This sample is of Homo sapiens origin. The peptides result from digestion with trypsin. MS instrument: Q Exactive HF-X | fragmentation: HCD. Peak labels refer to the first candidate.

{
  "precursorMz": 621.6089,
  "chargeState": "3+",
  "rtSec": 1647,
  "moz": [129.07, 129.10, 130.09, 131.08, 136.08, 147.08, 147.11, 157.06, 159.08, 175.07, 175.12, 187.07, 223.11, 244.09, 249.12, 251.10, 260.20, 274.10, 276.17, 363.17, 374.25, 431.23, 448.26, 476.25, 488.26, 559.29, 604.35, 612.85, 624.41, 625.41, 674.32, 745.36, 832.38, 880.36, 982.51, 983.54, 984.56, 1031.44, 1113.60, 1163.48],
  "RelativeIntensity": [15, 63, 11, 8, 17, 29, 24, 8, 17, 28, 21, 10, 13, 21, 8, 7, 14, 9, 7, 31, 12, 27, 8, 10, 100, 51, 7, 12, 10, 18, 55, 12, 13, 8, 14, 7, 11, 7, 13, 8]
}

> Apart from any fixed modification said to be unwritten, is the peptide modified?
The answer is no.

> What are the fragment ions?
m/z 175.12: y1 +R
m/z 431.23: y4 +GAQ
m/z 488.26: y5 +G
m/z 559.29: y6 +A
m/z 674.32: y7 +D
m/z 745.36: y8 +A
m/z 832.38: y9 +S
m/z 1163.48: y12 +DSE
m/z 175.07: b2 +SS
m/z 157.06: b2-H2O
m/z 244.09: b3-H2O
m/z 147.08: a2
m/z 129.07: internal AG
m/z 131.08: internal SA-CO
m/z 159.08: internal SA
m/z 187.07: internal AD
m/z 223.11: internal SY-CO
m/z 251.10: internal SY
m/z 274.10: internal SAD
m/z 276.17: internal FK
m/z 136.08: imm(Y)

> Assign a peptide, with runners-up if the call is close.
SSSYFKDSESADAGGAQR, 99%

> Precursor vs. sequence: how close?
The calculated m/z comes out at 621.6099, for an error of -1.6 ppm.

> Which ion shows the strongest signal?
The signal at m/z 488.26 corresponds to y5, namely the last 5 residues (GGAQR), charge 1+.